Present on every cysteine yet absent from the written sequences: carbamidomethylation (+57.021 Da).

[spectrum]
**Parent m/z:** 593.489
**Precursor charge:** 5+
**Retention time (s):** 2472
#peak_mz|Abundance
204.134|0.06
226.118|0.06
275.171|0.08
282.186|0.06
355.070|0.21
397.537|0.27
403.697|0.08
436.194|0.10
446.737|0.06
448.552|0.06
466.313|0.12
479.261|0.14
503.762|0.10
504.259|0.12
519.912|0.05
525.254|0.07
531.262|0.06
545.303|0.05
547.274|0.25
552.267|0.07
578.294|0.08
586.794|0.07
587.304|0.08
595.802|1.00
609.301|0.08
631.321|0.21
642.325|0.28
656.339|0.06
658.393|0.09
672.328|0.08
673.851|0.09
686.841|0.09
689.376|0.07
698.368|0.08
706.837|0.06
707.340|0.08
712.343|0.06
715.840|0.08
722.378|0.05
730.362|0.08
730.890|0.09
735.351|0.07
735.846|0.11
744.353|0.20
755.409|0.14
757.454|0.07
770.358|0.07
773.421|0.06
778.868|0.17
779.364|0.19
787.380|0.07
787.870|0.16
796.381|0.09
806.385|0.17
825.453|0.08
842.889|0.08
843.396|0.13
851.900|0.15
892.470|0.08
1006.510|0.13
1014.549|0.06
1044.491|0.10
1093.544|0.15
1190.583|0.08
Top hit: DKHDLLQGHQNGSGSQAPSGGHLYGFGAK - confident, 99%
PTMs: none | Elemental formula: C127H191N41O42 | Theoretical neutral mass: 2962.4070 Da | Intensity explained: 67% | Protein match: Zinc finger protein 608 (ZNF608, Q9ULD9) | Position in protein: 213-241 | Order taken from the database: D1-L5, Q7-Q10, N11-G12, G25-F26, G27-K29
Fragment matches:
y12^2: 595.802
y6: 642.325
y12^3: 397.537
y11^2: 547.274
y13^2: 631.321
b14^2: 744.353
b15-NH3^2: 779.364
b15-H2O^2: 778.868
b15^2: 787.870
y11: 1093.544
b16^2: 851.900
y5: 479.261
y7: 755.409
y10: 1006.510
b16-H2O^2 iso1: 843.396
y10^2 iso1: 504.259
b14-NH3^2: 735.846
PSGGH internal: 436.194
y10^2: 503.762
y14-NH3^2: 686.841
b13-H2O^2 iso1: 707.340
b16-H2O^2: 842.889
b5: 609.301
b12^2: 672.328
b13^2: 715.840
y8: 892.470
y3: 275.171
b10^2: 586.794
b14-H2O^2: 735.351
y8^2: 446.737
b2-H2O: 226.118
b12^3: 448.552
b13-H2O^2: 706.837
b6: 722.378

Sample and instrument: The sample was sourced from Homo sapiens. Conditions of this sample: strain: U2OS; treatment: untreated; time: 0 h; extract: His10-SUMO-2 conjugate purification (denaturing). Cleaved with trypsin. MS2 fragmentation method: HCD.